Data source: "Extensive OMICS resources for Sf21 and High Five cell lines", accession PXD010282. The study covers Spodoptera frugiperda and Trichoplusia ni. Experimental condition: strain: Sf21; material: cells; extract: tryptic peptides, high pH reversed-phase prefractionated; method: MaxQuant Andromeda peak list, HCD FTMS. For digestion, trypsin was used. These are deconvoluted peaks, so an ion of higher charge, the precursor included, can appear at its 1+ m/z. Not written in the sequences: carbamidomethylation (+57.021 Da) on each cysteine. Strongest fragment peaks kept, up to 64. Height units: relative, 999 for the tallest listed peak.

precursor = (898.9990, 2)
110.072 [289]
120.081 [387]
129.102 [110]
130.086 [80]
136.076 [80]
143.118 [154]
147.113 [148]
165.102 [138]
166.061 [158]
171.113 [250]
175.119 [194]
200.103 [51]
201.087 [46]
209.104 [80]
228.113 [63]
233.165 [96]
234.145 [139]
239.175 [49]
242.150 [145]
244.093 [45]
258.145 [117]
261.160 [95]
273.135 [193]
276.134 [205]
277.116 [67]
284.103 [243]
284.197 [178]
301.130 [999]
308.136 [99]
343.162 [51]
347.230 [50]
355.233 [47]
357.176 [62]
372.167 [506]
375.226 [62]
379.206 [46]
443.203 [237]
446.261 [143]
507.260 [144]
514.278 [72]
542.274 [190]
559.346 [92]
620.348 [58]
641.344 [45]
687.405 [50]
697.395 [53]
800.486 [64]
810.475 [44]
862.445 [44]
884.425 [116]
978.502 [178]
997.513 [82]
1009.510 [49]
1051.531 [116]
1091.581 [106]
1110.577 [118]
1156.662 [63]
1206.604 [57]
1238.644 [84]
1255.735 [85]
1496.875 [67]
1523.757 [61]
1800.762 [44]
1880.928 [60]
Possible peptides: {"YHAAVVNEILQIAVEK": 0.99}
PTMs: none; Molecular formula: C82H133N21O24; Mass error: +0.1 ppm; Matched intensity: 61%; Stretches of unproven order: Y1-H2, N7-E8, V14-E15
Assignments:
110.072 [289] = imm. H
120.081 [387] = unknown
129.102 [110] = y1-H2O+
130.086 [80] = y1-NH3+
136.076 [80] = imm. Y
143.118 [154] = internal AV-CO
147.113 [148] = y1+
165.102 [138] = unknown
166.061 [158] = unknown
171.113 [250] = internal AV
175.119 [194] = unknown
200.103 [51] = unknown
201.087 [46] = unknown
209.104 [80] = internal HA
228.113 [63] = unknown
233.165 [96] = unknown
234.145 [139] = unknown
239.175 [49] = unknown
242.150 [145] = internal LQ
244.093 [45] = internal NE
258.145 [117] = y2-H2O+
261.160 [95] = unknown
273.135 [193] = a2+
276.134 [205] = unknown
277.116 [67] = unknown
284.103 [243] = unknown
284.197 [178] = internal IAV
301.130 [999] = b2+
308.136 [99] = unknown
343.162 [51] = internal VNE
347.230 [50] = unknown
355.233 [47] = internal ILQ
357.176 [62] = internal NEI
372.167 [506] = b3+
375.226 [62] = y3+
379.206 [46] = internal HAAV
443.203 [237] = b4+
446.261 [143] = y4+
507.260 [144] = unknown
514.278 [72] = a5+
542.274 [190] = b5+
559.346 [92] = y5+
620.348 [58] = unknown
641.344 [45] = b6+
687.405 [50] = y6+
697.395 [53] = unknown
800.486 [64] = y7+
810.475 [44] = unknown
862.445 [44] = unknown
884.425 [116] = b8+
978.502 [178] = unknown
997.513 [82] = b9+
1009.510 [49] = unknown
1051.531 [116] = unknown
1091.581 [106] = unknown
1110.577 [118] = unknown
1156.662 [63] = y10+
1206.604 [57] = unknown
1238.644 [84] = b11+
1255.735 [85] = y11+
1496.875 [67] = y14+
1523.757 [61] = unknown
1800.762 [44] = unknown
1880.928 [60] = unknown